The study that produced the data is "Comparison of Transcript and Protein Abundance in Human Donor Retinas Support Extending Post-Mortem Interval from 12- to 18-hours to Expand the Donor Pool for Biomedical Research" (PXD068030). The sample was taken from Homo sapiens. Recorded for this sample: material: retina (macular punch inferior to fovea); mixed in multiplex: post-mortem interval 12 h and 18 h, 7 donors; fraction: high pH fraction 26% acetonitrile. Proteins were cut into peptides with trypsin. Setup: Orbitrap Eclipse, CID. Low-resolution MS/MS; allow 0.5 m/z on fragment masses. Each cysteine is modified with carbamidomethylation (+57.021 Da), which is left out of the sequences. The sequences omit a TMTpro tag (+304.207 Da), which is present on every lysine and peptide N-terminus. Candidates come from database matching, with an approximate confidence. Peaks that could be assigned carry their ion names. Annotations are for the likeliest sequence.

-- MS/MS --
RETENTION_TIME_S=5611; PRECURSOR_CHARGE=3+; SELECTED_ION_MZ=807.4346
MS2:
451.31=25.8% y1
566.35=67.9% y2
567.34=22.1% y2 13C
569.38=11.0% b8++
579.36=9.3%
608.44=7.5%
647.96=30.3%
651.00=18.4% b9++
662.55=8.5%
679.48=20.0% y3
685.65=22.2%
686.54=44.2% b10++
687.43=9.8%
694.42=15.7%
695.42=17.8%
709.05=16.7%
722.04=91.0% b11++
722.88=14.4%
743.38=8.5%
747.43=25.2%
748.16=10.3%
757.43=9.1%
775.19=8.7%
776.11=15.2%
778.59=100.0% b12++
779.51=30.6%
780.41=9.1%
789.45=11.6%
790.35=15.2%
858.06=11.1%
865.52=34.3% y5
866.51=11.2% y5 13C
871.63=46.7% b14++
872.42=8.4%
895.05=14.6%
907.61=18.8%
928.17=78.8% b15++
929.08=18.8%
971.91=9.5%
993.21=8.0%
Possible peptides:
1. DMTTAEIAYAAIGEIDK [high]
Theoretical neutral mass: 2419.2802 Da; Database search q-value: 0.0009; Protein: Intraflagellar transport protein 80 homolog (IFT80, Q9P2H3); Precursor neutral mass: 2419.282 Da